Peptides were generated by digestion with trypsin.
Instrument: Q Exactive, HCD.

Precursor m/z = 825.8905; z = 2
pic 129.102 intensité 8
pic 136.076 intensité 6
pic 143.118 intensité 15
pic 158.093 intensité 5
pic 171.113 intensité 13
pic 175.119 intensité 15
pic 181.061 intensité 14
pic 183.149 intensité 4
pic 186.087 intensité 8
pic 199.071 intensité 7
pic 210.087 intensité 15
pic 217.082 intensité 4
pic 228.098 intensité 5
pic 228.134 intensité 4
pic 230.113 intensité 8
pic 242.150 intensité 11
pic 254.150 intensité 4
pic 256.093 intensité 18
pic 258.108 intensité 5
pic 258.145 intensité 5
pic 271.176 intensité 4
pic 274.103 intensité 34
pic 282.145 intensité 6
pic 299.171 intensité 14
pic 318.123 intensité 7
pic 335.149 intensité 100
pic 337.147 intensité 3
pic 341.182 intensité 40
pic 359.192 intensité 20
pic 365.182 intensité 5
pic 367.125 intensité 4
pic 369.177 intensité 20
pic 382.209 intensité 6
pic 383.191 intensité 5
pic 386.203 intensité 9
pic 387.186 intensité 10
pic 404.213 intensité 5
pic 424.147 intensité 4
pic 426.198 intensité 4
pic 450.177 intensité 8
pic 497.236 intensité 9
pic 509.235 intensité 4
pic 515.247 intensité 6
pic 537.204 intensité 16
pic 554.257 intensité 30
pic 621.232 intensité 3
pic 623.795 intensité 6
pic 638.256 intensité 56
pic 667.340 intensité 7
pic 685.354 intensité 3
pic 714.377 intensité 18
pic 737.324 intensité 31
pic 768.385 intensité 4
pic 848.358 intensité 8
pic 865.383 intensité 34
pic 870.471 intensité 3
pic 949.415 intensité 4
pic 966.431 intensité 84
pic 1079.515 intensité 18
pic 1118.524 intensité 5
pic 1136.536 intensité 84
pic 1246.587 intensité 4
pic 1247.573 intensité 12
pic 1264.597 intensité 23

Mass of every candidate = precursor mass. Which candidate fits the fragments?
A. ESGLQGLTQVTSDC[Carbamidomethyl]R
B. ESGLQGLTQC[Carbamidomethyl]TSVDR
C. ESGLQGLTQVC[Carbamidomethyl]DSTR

A, which is ESGLQGLTQVTSDC[Carbamidomethyl]R. Count the b and y ions that match: 16 for A, 12 for B and 13 for C.

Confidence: 99%
Annotated peaks: int. GL-28 at 143.118 | y1-17 at 158.093 | int. GL at 171.113 | y1 at 175.119 | int. QG at 186.087 | b2-18 at 199.071 | b2 at 217.082 | int. QV at 228.134 | int. TQ at 230.113 | int. LQ at 242.150 | b3-18 at 256.093 | int. SGL at 258.145 | b3 at 274.103 | int. GLQ at 299.171 | y2-17 at 318.123 | y2 at 335.149 | a4 at 359.192 | b4-18 at 369.177 | int. SGLQ at 386.203 | b4 at 387.186 | y3 at 450.177 | b5-18 at 497.236 | b5 at 515.247 | y4 at 537.204 | b6-18 at 554.257 | y5-17 at 621.232 | y11-18^2+ at 623.795 | y5 at 638.256 | b7-18 at 667.340 | b7 at 685.354 | y6 at 737.324 | b8-18 at 768.385 | y7-17 at 848.358 | y7 at 865.383 | y8 at 966.431 | y9 at 1079.515 | y10-18 at 1118.524 | y10 at 1136.536 | y11-18 at 1246.587 | y11-17 at 1247.573 | y11 at 1264.597